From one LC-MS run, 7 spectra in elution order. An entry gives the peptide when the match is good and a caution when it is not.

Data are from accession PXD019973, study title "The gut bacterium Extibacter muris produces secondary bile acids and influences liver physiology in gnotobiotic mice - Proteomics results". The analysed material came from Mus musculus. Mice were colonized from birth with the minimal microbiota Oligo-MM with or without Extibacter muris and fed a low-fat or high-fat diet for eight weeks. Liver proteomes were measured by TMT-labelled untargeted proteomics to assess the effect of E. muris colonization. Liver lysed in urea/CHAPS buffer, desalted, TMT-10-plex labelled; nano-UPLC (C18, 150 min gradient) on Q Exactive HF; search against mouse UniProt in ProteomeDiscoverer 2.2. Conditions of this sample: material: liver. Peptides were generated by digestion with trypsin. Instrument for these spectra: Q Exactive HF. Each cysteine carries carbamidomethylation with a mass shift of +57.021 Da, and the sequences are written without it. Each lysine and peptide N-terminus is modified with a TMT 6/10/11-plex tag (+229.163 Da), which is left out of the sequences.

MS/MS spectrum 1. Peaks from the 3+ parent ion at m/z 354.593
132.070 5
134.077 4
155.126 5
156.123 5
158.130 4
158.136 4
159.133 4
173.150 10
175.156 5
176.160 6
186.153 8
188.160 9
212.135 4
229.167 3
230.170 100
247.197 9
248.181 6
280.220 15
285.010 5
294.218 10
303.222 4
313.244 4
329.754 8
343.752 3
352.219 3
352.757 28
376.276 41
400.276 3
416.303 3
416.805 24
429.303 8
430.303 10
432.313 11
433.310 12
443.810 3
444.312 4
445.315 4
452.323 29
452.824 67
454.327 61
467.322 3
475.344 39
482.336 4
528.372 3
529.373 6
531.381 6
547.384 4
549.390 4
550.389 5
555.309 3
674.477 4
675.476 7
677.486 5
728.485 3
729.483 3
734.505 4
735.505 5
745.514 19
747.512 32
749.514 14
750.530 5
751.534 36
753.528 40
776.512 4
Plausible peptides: unknown

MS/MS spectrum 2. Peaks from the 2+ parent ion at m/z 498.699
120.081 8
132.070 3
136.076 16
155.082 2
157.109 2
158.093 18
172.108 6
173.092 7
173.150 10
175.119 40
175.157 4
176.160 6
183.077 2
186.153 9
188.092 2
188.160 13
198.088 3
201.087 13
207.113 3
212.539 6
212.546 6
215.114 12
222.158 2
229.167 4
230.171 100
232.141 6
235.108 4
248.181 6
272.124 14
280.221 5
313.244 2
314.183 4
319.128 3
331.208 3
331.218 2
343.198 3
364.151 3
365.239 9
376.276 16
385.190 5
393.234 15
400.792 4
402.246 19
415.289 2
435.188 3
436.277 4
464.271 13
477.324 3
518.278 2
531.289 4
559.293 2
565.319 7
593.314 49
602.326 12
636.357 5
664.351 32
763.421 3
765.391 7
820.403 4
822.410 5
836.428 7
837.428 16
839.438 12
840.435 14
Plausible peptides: unidentified

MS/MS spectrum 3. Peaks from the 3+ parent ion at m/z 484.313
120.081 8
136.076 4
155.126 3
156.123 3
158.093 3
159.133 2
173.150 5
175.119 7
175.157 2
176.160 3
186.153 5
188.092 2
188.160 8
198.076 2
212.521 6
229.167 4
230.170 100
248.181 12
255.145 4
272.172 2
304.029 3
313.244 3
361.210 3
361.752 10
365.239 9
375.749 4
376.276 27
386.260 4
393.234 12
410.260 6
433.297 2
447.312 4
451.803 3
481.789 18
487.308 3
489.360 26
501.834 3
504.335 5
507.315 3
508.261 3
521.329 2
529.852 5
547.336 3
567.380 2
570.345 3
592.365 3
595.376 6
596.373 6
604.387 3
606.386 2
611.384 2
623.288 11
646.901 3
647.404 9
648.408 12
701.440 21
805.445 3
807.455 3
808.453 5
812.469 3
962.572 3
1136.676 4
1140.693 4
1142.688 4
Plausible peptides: no reliable match

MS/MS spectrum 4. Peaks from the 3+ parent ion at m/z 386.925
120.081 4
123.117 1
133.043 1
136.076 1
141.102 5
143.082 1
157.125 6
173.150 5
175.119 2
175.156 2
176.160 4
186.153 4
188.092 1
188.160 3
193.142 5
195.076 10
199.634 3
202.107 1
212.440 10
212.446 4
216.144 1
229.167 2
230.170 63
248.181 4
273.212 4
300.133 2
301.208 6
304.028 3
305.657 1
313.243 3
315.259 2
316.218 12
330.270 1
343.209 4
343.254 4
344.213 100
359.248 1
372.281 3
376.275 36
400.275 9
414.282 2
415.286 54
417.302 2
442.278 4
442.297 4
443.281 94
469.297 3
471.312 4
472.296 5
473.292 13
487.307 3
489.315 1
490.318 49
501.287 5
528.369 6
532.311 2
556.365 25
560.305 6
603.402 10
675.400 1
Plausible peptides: no peptide assigned

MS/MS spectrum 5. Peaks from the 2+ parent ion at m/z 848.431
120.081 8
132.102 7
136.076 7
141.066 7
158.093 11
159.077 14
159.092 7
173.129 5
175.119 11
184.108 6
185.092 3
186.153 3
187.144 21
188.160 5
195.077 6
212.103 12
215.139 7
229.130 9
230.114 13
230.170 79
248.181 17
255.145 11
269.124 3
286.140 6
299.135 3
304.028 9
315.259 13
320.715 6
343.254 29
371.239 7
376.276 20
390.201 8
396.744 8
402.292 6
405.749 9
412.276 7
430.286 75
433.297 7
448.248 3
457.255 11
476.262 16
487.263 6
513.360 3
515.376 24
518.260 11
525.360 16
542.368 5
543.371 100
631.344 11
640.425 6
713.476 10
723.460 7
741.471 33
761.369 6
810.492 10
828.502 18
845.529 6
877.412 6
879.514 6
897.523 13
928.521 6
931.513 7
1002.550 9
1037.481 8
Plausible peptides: no confident match

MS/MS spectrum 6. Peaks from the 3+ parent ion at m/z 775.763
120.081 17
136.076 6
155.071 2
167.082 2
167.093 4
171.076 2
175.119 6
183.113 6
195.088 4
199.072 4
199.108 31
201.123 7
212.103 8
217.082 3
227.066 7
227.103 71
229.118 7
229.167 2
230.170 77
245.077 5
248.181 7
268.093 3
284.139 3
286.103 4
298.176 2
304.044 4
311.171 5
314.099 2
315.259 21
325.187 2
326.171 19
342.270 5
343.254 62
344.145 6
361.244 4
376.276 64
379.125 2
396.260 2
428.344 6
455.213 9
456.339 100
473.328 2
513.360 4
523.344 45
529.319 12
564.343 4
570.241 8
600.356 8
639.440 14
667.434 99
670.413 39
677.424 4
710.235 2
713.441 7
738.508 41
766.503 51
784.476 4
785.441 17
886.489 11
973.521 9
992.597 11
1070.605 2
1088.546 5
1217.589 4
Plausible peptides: not identified

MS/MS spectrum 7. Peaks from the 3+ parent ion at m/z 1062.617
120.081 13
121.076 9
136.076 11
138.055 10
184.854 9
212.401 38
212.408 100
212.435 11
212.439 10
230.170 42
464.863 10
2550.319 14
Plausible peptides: no confident match